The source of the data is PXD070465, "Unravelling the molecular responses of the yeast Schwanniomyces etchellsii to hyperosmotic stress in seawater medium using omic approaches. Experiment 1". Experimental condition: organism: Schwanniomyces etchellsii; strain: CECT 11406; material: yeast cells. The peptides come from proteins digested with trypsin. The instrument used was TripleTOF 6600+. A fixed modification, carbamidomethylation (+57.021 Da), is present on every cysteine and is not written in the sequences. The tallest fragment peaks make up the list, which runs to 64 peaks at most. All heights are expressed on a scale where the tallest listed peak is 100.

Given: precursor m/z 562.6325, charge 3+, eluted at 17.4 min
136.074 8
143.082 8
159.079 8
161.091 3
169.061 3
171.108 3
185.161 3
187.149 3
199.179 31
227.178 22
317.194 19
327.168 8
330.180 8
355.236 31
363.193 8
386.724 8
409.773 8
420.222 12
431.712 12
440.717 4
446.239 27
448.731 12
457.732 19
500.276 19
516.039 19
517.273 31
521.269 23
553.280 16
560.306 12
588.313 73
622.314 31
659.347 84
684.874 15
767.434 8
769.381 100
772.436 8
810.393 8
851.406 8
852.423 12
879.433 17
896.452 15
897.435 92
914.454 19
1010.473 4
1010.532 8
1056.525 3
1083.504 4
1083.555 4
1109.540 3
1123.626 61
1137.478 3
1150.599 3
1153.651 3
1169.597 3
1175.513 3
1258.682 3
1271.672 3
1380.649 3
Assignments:
mz,ion
143.08,int(AA)
317.19,y3
327.17,b3-NH3
330.18,y7++
386.72,y8++
446.24,y4
448.73,b9-H2O++
457.73,b9++
517.27,y5
588.31,y6
659.35,y7
772.44,y8
810.39,b8-NH3
896.45,b9-H2O
897.44,b9-NH3
914.45,b9
1010.53,b10-NH3
1169.60,b12
Proposed peptide: QSKPTLGDSIAAAEAAR
Certainty: probable
Runners-up: none found
PTMs: none
Chemical formula: C70H120N22O26
Calculated monoisotopic mass: 1684.8744 Da
Error: +0.7 ppm
Share of listed intensity explained: 45%
Backbone bonds with an ion: 6 of 16
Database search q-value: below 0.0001
Precursor neutral mass: 1684.876 Da